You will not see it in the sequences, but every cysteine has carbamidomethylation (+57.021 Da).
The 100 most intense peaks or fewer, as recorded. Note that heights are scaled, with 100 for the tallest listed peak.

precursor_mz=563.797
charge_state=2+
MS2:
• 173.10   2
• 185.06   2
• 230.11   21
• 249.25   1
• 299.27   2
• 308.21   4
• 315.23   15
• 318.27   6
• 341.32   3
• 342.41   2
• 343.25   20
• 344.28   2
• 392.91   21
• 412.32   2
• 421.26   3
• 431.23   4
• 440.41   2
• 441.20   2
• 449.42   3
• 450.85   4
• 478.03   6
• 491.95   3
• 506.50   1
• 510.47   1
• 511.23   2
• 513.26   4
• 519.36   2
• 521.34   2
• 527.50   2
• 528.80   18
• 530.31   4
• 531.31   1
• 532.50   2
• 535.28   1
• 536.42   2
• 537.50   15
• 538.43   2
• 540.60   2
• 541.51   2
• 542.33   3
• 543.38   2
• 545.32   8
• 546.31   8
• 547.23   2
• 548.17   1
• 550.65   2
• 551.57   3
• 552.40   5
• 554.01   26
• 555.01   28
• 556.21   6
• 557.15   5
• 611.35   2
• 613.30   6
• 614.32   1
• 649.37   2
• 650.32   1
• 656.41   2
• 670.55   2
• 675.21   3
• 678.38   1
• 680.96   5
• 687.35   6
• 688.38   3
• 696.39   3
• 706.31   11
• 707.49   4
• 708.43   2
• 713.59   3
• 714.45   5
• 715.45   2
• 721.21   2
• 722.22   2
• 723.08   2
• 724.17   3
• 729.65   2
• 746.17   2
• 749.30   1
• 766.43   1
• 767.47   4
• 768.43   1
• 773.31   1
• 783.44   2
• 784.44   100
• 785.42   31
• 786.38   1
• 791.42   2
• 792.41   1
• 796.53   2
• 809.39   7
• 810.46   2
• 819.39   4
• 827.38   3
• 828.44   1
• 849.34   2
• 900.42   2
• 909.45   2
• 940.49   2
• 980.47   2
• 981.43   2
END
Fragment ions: y3 (318.27); y4 (431.23); y6 (687.35); y7 (784.44); y7++ (392.91); b3 (230.11); b4 (343.25); b7 (696.39); b8 (809.39); y5-NH3 (542.33); y7-NH3 (767.47); b9-NH3 (849.34); a4 (315.23); precursor-H2O++ (555.01); y6 iso1 (688.38); y7-NH3 iso1 (768.43); y7 iso1 (785.42); b8 iso1 (810.46)
Matches:
- DGGLPQQLGNK (confidence 0.99)
Matched intensity: 51%
Bond coverage: 5 of 10
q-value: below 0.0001
Observed mass: 1125.579 Da

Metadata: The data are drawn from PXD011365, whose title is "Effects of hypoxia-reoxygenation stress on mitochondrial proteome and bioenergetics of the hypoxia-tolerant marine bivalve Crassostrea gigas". Sample from Magallana gigas. Digest: trypsin. Fragments were measured at unit resolution, so match them within 0.5 m/z.